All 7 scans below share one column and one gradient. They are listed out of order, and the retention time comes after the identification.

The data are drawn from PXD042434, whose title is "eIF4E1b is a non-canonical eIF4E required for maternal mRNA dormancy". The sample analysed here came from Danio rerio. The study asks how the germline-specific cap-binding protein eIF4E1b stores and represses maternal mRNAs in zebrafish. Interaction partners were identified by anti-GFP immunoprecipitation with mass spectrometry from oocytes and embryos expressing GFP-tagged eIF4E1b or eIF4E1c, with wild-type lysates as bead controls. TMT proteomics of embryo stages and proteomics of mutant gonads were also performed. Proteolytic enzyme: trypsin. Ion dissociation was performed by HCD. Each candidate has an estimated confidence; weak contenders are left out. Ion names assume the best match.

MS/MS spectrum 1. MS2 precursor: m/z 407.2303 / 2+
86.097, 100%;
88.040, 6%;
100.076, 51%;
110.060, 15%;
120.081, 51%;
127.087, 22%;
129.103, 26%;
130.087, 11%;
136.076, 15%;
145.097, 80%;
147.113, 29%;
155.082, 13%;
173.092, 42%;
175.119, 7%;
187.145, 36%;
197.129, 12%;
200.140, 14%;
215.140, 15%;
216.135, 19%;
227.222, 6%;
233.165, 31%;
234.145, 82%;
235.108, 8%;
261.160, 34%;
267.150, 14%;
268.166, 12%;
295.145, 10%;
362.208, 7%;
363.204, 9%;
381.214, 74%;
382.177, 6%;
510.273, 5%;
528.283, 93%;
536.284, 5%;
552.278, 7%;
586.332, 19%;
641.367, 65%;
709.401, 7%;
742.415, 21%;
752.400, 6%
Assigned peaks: 86.10 Imm-L/I, 120.08 Imm-F, 129.10 y1-H2O, 130.09 y1-NH3, 145.10 a2, 147.11 y1, 155.08 b2-H2O, 173.09 b2, 187.15 internal-TL-CO, 197.13 internal-TL-H2O, 215.14 internal-TL, 216.14 y2-H2O, 233.17 internal-LF-CO, 234.15 y2, 235.11 internal-FS, 261.16 internal-LF, 267.15 internal-FF-CO, 268.17 b3-H2O, 295.15 internal-FF, 362.21 internal-TLF, 363.20 y3-H2O, 381.21 y3, 382.18 internal-FFS, 510.27 y4-H2O, 528.28 y4, 641.37 y5, 742.42 y6
Match: ATLFFSK
Reliability: 99%
Other candidates: none close
RT (min): 60.7

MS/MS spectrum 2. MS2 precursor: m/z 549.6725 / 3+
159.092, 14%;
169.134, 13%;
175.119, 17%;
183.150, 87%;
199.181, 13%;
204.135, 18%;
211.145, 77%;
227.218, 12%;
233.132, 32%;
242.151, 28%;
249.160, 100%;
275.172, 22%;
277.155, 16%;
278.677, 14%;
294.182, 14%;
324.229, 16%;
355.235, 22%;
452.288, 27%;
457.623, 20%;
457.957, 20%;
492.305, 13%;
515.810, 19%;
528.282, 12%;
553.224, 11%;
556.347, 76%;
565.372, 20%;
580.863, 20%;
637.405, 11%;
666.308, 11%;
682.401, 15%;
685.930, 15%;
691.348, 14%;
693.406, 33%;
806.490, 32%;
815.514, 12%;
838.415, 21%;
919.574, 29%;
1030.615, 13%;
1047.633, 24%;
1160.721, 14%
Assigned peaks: 183.15 internal-PL-CO, 204.14 y2, 211.15 internal-PL, 242.15 internal-IQ, 249.16 a2, 275.17 y3, 277.16 b2, 278.68 y6^2+, 324.23 internal-PLI, 355.24 internal-LIQ, 452.29 internal-PLIQ, 457.62 y13^3+, 457.96 y13^3+ isotope, 515.81 y10-NH3^2+, 556.35 y6, 565.37 internal-PLIQI, 580.86 y11^2+, 637.41 y12^2+, 685.93 y13^2+, 693.41 y7, 806.49 y8, 919.57 y9, 1030.62 y10-NH3, 1047.63 y10, 1160.72 y11
Match: LYPLIQILHPALAGK
Reliability: 99%
Other candidates: none close
RT (min): 97.1

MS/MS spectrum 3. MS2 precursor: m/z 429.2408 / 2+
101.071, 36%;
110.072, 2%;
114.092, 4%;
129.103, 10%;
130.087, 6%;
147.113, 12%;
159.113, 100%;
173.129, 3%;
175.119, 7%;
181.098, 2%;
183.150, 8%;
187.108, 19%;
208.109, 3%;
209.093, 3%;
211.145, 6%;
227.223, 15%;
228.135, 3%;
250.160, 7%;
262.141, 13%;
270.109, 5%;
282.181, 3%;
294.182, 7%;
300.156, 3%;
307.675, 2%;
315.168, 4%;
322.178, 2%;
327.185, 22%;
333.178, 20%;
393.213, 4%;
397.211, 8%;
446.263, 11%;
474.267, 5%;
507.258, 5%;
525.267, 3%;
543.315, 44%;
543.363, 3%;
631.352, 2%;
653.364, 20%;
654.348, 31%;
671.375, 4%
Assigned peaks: 101.07 Imm-Q, 129.10 y1-H2O, 130.09 y1-NH3, 147.11 y1, 159.11 a2, 183.15 internal-PL-CO, 187.11 b2, 211.15 internal-PL, 228.14 internal-VQ, 262.14 y2, 282.18 internal-PLA, 300.16 internal-LAD, 315.17 b3, 327.19 y6-H2O^2+, 333.18 y3, 397.21 internal-PLAD, 446.26 y4, 543.32 y5, 653.36 y6-H2O, 654.35 y6-NH3, 671.38 y6
Match: SVQPLADK
Reliability: 99%
Other candidates: none close
RT (min): 21.4

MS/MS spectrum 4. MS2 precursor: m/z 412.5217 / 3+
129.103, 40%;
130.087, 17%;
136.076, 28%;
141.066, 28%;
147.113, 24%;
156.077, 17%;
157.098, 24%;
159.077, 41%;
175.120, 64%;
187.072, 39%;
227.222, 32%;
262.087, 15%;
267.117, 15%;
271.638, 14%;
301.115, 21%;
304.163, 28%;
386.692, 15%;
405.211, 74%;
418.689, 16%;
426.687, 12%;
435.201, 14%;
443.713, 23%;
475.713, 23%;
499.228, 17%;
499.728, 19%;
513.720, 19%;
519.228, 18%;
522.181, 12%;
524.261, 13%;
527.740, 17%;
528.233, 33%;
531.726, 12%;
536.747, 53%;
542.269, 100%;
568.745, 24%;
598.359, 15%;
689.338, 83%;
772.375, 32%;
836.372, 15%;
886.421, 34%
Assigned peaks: 129.10 a2, 157.10 b2, 159.08 internal-GE-CO, 175.12 y1, 187.07 internal-GE, 262.09 internal-NM(ox), 271.64 y4^2+, 301.12 internal-GEN, 304.16 y2, 386.69 y6-CH4SO^2+, 405.21 y3, 418.69 y6^2+, 443.71 y7-CH4SO^2+, 475.71 y7^2+, 524.26 y4-H2O, 531.73 y8-NH3^2+, 536.75 y9-CH4SO^2+, 542.27 y4, 568.75 y9^2+, 689.34 y5, 772.38 y6-CH4SO, 836.37 y6, 886.42 y7-CH4SO
Match: VGENM(ox)FHTER
Reliability: 99%
Other candidates: none close
RT (min): 22.5

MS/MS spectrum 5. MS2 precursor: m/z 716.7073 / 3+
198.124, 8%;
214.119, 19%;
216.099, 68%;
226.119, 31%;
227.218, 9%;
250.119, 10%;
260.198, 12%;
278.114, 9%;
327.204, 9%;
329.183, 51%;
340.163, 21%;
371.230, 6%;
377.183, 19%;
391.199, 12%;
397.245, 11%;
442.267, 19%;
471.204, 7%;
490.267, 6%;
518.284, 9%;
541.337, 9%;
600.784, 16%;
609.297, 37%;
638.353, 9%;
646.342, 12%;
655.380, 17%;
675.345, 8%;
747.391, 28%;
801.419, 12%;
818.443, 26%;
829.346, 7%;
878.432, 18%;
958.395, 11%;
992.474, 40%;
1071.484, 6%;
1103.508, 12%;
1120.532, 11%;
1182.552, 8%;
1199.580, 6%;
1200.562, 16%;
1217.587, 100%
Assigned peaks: 198.12 internal-PQ-CO, 214.12 internal-VN, 216.10 b2, 226.12 internal-PQ, 250.12 internal-NY-CO, 260.20 y2, 278.11 internal-NY, 327.20 internal-IVN, 329.18 b3, 340.16 internal-PQN, 371.23 y3-H2O, 377.18 internal-VNY, 391.20 internal-NYL, 442.27 b4, 471.20 internal-PQNM, 490.27 internal-IVNY, 518.28 y4, 541.34 b5, 600.78 y10-NH3^2+, 609.30 y10^2+, 638.35 b6-NH3, 646.34 y5, 655.38 b6, 747.39 y6, 801.42 b7-NH3, 818.44 b7, 878.43 y7, 992.47 y8, 1103.51 y9-NH3, 1120.53 y9, 1199.58 y10-H2O, 1200.56 y10-NH3, 1217.59 y10
Match: TNLIVNYLPQNMTQEELK
Reliability: 99%
Other candidates: none close
RT (min): 97.0

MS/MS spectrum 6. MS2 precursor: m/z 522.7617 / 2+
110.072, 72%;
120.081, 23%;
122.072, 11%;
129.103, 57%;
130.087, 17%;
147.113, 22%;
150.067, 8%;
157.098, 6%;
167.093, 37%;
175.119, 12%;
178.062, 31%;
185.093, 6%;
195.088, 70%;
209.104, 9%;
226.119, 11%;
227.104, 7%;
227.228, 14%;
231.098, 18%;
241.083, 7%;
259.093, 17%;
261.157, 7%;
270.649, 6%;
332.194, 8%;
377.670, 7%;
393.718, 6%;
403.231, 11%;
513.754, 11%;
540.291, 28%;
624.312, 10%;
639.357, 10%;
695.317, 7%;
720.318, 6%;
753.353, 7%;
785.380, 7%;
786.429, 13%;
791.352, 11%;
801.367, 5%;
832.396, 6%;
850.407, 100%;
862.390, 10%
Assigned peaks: 110.07 Imm-H, 120.08 Imm-F, 129.10 y1-H2O, 130.09 y1-NH3, 147.11 y1, 231.10 a2, 241.08 b2-H2O, 259.09 b2, 261.16 y2, 270.65 y5^2+, 332.19 y3, 393.72 y7^2+, 403.23 y4, 513.75 precursor-H2O^2+, 540.29 y5, 639.36 y6, 695.32 b6-H2O, 786.43 y7
Match: EEFVHAANK
Reliability: 99%
Other candidates: none close
RT (min): 18.0

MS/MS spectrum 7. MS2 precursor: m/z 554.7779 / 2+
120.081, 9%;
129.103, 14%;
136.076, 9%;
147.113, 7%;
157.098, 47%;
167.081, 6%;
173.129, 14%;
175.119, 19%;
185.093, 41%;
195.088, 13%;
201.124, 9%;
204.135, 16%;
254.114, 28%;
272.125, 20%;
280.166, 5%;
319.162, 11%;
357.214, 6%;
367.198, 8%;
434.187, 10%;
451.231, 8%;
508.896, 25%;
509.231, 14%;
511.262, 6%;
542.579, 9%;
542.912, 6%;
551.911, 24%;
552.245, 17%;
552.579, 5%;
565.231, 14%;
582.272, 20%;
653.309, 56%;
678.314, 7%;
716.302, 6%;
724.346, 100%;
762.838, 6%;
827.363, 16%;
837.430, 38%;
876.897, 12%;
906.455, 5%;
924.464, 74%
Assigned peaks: 120.08 Imm-F, 157.10 a2, 167.08 b2-H2O, 173.13 internal-SL-CO, 175.12 y1, 185.09 b2, 201.12 internal-SL, 254.11 b3-H2O, 272.13 b3, 367.20 b4-H2O, 451.23 y3, 511.26 y9^2+, 582.27 y4, 653.31 y5, 724.35 y6, 837.43 y7, 906.46 y8-H2O, 924.46 y8
Match: SPSLAAMFER
Reliability: 99%
Other candidates: none close
RT (min): 81.1